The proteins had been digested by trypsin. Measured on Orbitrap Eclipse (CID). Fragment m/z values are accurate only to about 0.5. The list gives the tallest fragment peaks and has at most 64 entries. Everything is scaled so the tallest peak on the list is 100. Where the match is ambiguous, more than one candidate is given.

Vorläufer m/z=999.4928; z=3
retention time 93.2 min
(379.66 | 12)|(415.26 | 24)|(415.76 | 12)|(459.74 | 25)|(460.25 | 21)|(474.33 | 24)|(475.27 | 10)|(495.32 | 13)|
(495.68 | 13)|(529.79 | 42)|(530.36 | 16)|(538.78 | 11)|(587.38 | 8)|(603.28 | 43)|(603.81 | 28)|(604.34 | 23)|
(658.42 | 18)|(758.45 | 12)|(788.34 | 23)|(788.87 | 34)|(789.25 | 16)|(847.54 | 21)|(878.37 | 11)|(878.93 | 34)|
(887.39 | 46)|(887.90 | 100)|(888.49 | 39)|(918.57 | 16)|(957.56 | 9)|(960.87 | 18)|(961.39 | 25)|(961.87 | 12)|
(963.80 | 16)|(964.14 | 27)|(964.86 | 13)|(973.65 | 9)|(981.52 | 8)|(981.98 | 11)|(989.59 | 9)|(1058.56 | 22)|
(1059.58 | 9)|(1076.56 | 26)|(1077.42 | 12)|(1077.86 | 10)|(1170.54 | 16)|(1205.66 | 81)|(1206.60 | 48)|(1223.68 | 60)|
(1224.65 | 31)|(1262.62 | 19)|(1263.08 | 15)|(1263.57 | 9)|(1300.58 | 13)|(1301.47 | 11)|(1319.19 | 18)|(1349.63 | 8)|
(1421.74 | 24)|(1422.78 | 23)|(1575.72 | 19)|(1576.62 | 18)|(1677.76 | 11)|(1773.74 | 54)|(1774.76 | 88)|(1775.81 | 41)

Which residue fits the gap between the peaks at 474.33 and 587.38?
The observed gap, 113.05, agrees with the residue mass of leucine or isoleucine (L/I), 113.08.

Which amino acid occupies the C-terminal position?
Arginine, symbol R.

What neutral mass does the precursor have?
Neutral mass = 3 × (m/z − 1.00728) = 2995.457 Da.

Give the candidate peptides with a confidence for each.
(+304.21)-LGEATAAASFPTPEEC(+57.02)TDWAILDAR (very strong, 99%)

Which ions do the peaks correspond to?
m/z 474.33: y4
m/z 587.38: y5
m/z 658.42: y6
m/z 1349.63: y11
m/z 1575.72: y13
m/z 788.34: y13(2+)
m/z 1773.74: y15
m/z 887.90: y15(2+)
m/z 961.39: y16(2+)
m/z 847.54: b6
m/z 918.57: b7
m/z 459.74: b7(2+)
m/z 989.59: b8
m/z 1076.56: b9
m/z 538.78: b9(2+)
m/z 1223.68: b10
m/z 1421.74: b12
m/z 1170.54: b19(2+)
m/z 878.37: y15-18(2+)
m/z 758.45: b5-18
m/z 1058.56: b9-18
m/z 1205.66: b20(2+) or b10-18
m/z 1059.58: b9-18 M+1
m/z 1077.42: b9 M+1
m/z 1224.65: b10 M+1
m/z 1422.78: b12 M+1
m/z 1576.62: y13 M+1